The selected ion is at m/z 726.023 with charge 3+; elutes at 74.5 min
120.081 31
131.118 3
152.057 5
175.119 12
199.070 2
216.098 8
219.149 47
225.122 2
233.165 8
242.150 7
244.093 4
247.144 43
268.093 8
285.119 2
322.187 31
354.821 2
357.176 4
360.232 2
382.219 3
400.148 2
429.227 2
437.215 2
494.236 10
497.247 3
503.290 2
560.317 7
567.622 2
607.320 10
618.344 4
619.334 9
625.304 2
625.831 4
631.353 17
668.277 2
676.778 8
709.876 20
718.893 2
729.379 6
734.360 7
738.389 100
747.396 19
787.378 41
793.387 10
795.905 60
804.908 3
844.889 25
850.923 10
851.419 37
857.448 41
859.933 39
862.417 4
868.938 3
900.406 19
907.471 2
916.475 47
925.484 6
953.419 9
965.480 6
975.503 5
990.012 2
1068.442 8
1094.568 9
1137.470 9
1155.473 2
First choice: VFLQDGPARPAS(+79.97)PEAGNTLR
Probability correct: 0.99
Lower-ranked matches: none close
PTMs: phosphorylation on S12
Chemical formula: C91H147N28O32P
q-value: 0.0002
Organism: Homo sapiens
Precursor neutral mass: 2175.047 Da
Order taken from the database: V1-F2, G6-S12, P13-E14, N17-L19
Assigned peaks:
imm. F	120.081
y1	175.119
internal NT	216.098
a2	219.149
internal LQ	242.150
internal QD	244.093
b2	247.144
internal LQD	357.176
b3	360.232
internal GPAR	382.219
y8^2	429.227
y4	503.290
y5	560.317
y12-98^2	625.831
y6	631.353
y14-98^2	709.876
y15-98^2	738.389
y15^2	787.378
y16-98^2	795.905
y16^2	844.889
y8	857.448
y17-98^2	859.933
y17-17^2	900.406
y18-98^2	916.475
y19-98^2	990.012
y11-98	1094.568

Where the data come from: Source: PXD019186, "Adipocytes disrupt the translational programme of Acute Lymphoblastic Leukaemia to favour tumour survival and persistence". Species of origin: Homo sapiens. The sample: strain: Nalm-6; material: leukaemia cells isolated from co-culture; health: acute lymphoblastic leukaemia; medium: RPMI 1640 with 10% FBS; extract: phosphopeptides (TiO2 enrichment). Digestion: trypsin. Instrument: Q Exactive.